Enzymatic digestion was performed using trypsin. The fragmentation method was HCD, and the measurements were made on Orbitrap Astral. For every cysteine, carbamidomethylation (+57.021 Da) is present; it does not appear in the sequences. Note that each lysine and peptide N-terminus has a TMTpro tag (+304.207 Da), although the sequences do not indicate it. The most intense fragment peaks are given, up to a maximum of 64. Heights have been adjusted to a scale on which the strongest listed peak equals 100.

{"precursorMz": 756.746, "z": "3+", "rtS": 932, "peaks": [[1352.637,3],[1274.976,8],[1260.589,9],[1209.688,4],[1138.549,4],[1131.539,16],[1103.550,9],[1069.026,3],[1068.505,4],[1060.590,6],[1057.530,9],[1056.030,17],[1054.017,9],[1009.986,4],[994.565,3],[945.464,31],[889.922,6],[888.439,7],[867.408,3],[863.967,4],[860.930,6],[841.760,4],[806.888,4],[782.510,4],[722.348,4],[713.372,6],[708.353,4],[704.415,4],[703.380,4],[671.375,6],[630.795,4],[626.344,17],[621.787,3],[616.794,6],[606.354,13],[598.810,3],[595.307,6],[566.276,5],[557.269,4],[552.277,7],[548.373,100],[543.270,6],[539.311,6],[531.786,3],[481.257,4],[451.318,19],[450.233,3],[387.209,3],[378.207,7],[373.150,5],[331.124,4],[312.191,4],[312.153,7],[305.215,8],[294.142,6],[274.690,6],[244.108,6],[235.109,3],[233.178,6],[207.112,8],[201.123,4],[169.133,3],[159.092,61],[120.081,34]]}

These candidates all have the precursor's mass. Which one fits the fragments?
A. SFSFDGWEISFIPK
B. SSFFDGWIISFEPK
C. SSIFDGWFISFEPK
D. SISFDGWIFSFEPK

A; SFSFDGWEISFIPK. b and y ions with a match: 9 for A, 7 for B, 3 for C and 3 for D.

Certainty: 99%
Annotation:
- y2, 548.373
- W immonium, 159.092
- F immonium, 120.081
- b6, 945.464
- y1, 451.318
- b3, 626.344
- b7, 1131.539
- b8, 1260.589
- a7, 1103.550
- whole tag, 305.215
- int(FS-CO), 207.112
- b5, 888.439
- int(GW), 244.108
- b2, 539.311
- y2 2+, 274.690
- int(GWE), 373.150
- int(IS), 201.123
- int(FS), 235.109